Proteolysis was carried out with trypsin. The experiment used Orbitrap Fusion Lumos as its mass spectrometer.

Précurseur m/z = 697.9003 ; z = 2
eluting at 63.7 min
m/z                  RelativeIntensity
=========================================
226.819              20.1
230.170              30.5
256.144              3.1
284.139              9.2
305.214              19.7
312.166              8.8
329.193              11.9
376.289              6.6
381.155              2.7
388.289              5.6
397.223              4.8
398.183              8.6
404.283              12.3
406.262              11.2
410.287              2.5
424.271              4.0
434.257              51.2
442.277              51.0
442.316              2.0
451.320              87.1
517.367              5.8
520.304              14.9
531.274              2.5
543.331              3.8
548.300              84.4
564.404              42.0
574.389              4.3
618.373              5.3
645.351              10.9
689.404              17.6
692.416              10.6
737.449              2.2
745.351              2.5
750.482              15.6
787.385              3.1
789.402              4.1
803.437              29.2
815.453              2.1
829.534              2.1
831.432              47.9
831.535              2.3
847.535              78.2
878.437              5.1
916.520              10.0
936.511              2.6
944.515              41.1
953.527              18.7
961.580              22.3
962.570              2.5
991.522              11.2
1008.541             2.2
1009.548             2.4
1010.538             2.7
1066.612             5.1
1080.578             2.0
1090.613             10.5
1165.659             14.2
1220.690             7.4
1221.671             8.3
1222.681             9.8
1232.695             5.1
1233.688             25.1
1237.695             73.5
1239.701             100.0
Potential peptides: {"(+304.21)-VIGYTDLPGR": "90%"}
Chemical formula: C57[13C]7H104N14[15N]2O18
Precursor mass error: -2.1 ppm
Bond coverage: 7 of 9
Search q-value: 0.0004
Observed mass: 1393.786 Da
Fragment assignments:
  305.21 intact tag
  312.17 y3-NH3
  329.19 y3
  376.29 a1
  404.28 b1
  442.28 y4
  517.37 b2
  574.39 b3
  737.45 b4
  878.44 y8
  953.53 b6
  991.52 y9
  1066.61 b7
  1220.69 b9